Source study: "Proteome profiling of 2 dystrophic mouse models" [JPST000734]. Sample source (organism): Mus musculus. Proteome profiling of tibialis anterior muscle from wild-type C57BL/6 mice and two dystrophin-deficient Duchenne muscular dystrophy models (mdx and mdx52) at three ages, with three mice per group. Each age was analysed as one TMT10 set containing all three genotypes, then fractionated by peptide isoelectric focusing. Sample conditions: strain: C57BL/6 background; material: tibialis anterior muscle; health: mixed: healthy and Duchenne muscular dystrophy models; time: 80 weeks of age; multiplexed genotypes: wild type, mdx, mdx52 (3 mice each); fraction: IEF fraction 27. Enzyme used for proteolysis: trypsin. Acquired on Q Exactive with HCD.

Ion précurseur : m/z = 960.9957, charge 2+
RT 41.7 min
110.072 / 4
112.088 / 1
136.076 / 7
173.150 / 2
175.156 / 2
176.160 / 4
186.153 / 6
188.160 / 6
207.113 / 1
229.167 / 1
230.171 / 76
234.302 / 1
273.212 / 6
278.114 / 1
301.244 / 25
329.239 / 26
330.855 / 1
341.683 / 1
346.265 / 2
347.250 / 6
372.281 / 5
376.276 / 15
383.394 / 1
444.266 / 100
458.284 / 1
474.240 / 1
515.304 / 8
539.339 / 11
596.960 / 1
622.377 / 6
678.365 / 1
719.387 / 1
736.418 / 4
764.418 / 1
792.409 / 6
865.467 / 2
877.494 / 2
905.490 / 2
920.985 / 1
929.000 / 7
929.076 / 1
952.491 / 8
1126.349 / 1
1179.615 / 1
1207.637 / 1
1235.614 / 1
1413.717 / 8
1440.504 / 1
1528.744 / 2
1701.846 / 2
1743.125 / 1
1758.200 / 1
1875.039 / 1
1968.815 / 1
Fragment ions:
136.076  imm. Y
230.171  tag ion
278.114  int(YN)
301.244  a1
329.239  b1
376.276  y1
444.266  b2
515.304  b3
539.339  y2
622.377  y3-CH4SO
678.365  b4
736.418  y4-CH4SO
764.418  a5
792.409  b5
865.467  y5-CH4SO
877.494  a6
905.490  b6
929.000  p-CH4SO^2
952.491  y6-CH4SO
1179.615  y8-CH4SO
1235.614  b9
1413.717  y10-CH4SO
1528.744  y11-CH4SO
Leading candidate: (+229.16)-VN(+0.98)AYNISENM(+15.99)YK(+229.16) (99%)
Elemental formula: C79[13C]8H135N17[15N]2O27S | Share of listed intensity explained: 83% | Bonds covered: 9 of 11 | Precursor neutral mass: 1919.977 Da